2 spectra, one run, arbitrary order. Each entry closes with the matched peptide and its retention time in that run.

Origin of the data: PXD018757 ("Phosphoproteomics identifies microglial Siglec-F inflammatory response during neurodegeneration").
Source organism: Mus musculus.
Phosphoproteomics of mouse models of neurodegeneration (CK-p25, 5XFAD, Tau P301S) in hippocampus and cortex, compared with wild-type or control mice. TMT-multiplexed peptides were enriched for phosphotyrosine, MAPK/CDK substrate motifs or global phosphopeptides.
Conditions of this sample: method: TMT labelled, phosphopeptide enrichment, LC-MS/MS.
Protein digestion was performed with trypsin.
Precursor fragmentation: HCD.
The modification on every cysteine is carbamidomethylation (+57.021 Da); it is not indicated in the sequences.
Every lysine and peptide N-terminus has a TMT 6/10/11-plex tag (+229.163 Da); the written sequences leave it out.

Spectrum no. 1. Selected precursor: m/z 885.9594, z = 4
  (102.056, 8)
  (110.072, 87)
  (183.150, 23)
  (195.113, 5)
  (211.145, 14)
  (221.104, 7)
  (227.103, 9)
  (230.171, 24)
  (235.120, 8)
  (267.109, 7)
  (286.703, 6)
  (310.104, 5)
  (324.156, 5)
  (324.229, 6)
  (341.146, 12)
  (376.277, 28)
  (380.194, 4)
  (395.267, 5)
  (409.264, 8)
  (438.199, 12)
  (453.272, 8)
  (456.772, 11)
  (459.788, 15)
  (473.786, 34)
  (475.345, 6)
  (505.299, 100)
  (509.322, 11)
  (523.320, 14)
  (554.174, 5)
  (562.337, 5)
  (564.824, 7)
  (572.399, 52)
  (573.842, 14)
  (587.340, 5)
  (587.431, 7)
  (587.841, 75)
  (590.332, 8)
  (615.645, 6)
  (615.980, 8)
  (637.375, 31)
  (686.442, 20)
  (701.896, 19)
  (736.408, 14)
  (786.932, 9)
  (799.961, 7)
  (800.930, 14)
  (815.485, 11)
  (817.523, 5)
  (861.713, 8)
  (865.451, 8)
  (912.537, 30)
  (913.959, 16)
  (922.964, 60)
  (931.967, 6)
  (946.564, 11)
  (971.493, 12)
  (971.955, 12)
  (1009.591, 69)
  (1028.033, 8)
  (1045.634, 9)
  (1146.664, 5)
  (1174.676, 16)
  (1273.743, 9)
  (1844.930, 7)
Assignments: 102.06 E immonium | 110.07 H immonium | 183.15 internal PI-28 | 195.11 internal PP | 211.15 internal PI | 227.10 internal PE | 230.17 cleaved tag | 235.12 internal HP | 267.11 internal EH | 286.70 y3^2 | 324.16 internal PPE | 324.23 internal PIL | 341.15 internal PEN | 376.28 y1 | 380.19 internal LEH | 409.26 b3^2 | 438.20 internal PPEN | 453.27 internal PILE | 456.77 y6^2 | 473.79 b4^2 | 475.35 y2 | 505.30 y7^2 | 523.32 b5^2 | 564.82 y8-18^2 | 572.40 y3 | 587.43 b1 | 587.84 b6^2 | 590.33 internal PILEH | 637.38 b7^2 | 686.44 y4 | 701.90 b8^2 | 736.41 b9-98^2 | 799.96 y12^2 | 800.93 b10-98^2 | 815.49 y5 | 817.52 b3 | 865.45 b11-98^2 | 912.54 y6 | 922.96 b12-98^2 | 946.56 b4 | 971.49 b13-98^2 | 971.96 b12^2 | 1009.59 y7 | 1028.03 b14-98^2 | 1045.63 b5 | 1174.68 b6 | 1273.74 b7 | 1844.93 b12-98
Hits:
  KTEEVEVES[+79.9663]EEDPILEHPPENPVK	99%
tR = 94.7 min

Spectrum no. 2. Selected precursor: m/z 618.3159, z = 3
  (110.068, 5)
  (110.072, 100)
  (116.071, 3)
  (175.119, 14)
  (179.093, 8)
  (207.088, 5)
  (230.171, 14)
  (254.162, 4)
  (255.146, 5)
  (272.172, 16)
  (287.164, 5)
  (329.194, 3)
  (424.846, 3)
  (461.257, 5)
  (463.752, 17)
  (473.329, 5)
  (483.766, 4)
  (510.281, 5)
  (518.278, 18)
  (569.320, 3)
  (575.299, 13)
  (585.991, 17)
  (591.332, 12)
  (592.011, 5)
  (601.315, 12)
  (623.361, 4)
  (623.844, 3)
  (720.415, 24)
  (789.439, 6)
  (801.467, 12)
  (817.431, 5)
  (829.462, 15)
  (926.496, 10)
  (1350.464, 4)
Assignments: 110.07 H immonium | 175.12 y1 | 230.17 cleaved tag | 254.16 y2-18 | 255.15 y2-17 | 272.17 y2 | 461.26 b3 | 463.75 y8-98^2 | 483.77 b8^2 | 510.28 y4 | 518.28 b4 | 601.32 b5-18 | 623.36 y5 | 720.42 y6 | 789.44 y7-98 | 801.47 a7 | 829.46 b7 | 926.50 y8-98
Hits:
  SSGGTPLHS[+79.9663]PLHTPR	99%
tR = 110.8 min